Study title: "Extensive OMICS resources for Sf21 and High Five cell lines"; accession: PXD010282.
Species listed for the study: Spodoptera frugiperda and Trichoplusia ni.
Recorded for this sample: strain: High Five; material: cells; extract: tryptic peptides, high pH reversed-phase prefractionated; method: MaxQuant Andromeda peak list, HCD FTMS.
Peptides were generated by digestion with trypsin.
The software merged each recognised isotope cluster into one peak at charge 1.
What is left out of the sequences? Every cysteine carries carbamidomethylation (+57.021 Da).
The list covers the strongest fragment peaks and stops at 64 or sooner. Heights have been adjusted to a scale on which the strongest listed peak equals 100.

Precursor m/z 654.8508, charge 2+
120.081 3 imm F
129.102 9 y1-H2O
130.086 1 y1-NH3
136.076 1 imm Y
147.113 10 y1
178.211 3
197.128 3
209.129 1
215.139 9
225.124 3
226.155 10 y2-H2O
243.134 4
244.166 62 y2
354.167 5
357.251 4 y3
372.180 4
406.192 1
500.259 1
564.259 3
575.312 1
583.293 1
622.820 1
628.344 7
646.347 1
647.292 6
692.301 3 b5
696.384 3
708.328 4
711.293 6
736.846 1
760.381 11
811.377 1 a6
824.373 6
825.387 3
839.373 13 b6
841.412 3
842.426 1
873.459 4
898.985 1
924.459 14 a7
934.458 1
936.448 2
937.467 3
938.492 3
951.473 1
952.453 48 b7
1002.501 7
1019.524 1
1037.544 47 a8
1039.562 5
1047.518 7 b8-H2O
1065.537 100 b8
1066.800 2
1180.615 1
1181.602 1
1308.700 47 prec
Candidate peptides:
1) EYNREFLLPK [firm]
Modifications: none
Chemical formula: C61H93N15O17
Mass error: -0.3 ppm
Matched intensity: 75%
Cleavages seen: 5 of 9
Precursor neutral mass: 1307.687 Da